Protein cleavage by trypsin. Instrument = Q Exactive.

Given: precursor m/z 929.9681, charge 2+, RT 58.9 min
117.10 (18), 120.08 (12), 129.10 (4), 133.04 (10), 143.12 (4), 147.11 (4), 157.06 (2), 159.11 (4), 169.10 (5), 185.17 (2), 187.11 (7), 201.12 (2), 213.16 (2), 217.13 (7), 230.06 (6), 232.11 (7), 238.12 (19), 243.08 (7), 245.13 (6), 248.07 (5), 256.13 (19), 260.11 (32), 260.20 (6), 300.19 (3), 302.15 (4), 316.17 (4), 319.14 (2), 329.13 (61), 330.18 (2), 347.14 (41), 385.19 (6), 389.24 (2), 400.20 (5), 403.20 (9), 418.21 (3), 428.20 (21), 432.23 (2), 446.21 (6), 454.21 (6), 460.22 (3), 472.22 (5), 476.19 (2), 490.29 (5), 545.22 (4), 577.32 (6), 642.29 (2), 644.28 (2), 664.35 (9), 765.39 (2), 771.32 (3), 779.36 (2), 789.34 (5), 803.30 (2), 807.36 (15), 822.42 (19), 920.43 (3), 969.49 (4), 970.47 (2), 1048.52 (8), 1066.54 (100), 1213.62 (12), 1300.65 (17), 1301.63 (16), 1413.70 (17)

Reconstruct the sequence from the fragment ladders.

Neutral precursor mass: 1857.922 Da, from m/z 929.9681 at charge 2+.

Beginning at water plus a proton (19.018), read the y ions from the C-terminus:
y1 147.11: +128.09 = K
y2 260.20: +113.09 = L/I
y3 389.24: +129.04 = E
y4 490.29: +101.05 = T
y5 577.32: +87.03 = S
y6 664.35: +87.03 = S
y7 765.39: +101.04 = T
y8 822.42: +57.03 = G
y9 969.49: +147.07 = F
y10 1066.54: +97.05 = P
y11 1213.62: +147.08 = F
y12 1300.65: +87.03 = S
Gap from the last y ion to MH+: 558.28 = a gap of unknown composition

b ladder, starting at 1.007 for a proton, read from the N-terminus:
b2 260.11: +259.10 = possibly C(+57.02) + V, or M + Q
b3 347.14: +87.03 = S
b4 446.21: +99.07 = V

b 446.21 plus y 1300.65 differs from the neutral mass plus two protons by 113.08 = L/I

The steps fix (259.10 Da)SVLSFPFGTSSTELK, where a mass stands for residues that they leave open. L is written for L/I.

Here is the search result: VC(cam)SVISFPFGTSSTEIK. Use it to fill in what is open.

The gap of 259.10 is VC(cam), calculated 259.099.
Peptide mass: 1857.918 Da (calculated).

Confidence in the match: 99%
Fragment ions: y1 = 147.11, y2 = 260.20, y3 = 389.24, y4 = 490.29, y5 = 577.32, y6 = 664.35, y7 = 765.39, y8 = 822.42, y9 = 969.49, y10 = 1066.54, y11 = 1213.62, y12 = 1300.65, b2 = 260.11, b3 = 347.14, b4 = 446.21, y1-H2O = 129.10, y8-NH3²⁺ = 403.20, y10-H2O = 1048.52, b3-H2O = 329.13, b4-H2O = 428.20, a2 = 232.11, a3 = 319.14, a4 = 418.21, internal SV-CO = 159.11, internal SV-H2O = 169.10, internal VI-CO = 185.17, internal SV = 187.11, internal IS = 201.12, internal VI = 213.16, internal FP-CO = 217.13, internal C(cam)S-H2O = 230.06, internal FP = 245.13, internal C(cam)S = 248.07, internal SVI = 300.19, internal PFG = 302.15, internal C(cam)SVI = 460.22, immonium F = 120.08, immonium C(cam) = 133.04